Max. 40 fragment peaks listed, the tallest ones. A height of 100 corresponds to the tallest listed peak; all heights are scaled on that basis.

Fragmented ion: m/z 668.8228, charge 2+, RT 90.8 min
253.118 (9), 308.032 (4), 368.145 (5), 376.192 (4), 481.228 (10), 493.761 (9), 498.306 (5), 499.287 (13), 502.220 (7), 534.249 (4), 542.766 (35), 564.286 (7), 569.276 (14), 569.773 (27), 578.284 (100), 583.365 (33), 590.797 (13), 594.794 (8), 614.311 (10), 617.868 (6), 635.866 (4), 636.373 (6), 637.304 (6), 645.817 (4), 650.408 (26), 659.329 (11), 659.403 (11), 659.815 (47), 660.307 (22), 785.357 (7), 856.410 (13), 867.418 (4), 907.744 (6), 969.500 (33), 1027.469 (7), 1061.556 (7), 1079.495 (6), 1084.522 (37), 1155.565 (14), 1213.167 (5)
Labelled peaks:
253.118: y_2 +AY
368.145: y_3 +D
481.228: y_4 +L
1079.495: y_9
499.287: b_4
614.311: b_5 +D
856.410: b_7 +NQ
969.500: b_8 +L
1084.522: b_9 +D
542.766: b_9++
1155.565: b_10 +A
578.284: b_10++
534.249: b_9-NH3++
569.276: b_10-H2O++
569.773: b_10-NH3++
659.815: p-H2O++
660.307: p-NH3++
Rank 1: KEQLDNQLDAY (firm, 99%)
Modifications: none
Calculated mass: 1335.6307 Da
Error: +0.3 ppm
Explained intensity: 66%
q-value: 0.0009
Protein match: Chromatin target of PRMT1 protein (CHTOP, Q9Y3Y2)
Taxon: Homo sapiens
Measured neutral mass: 1335.631 Da
Order not shown by the fragments: K1-E2, Q3-L4, N6-Q7

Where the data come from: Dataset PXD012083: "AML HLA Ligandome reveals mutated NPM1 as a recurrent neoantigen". Sample from Homo sapiens. Conditions of this sample: material: peripheral blood mononuclear cells; clinical group: acute myeloid leukemia; extract: HLA-bound peptides (immunoprecipitation). Enzyme: none (no digestion step). The experiment used CID for fragmentation.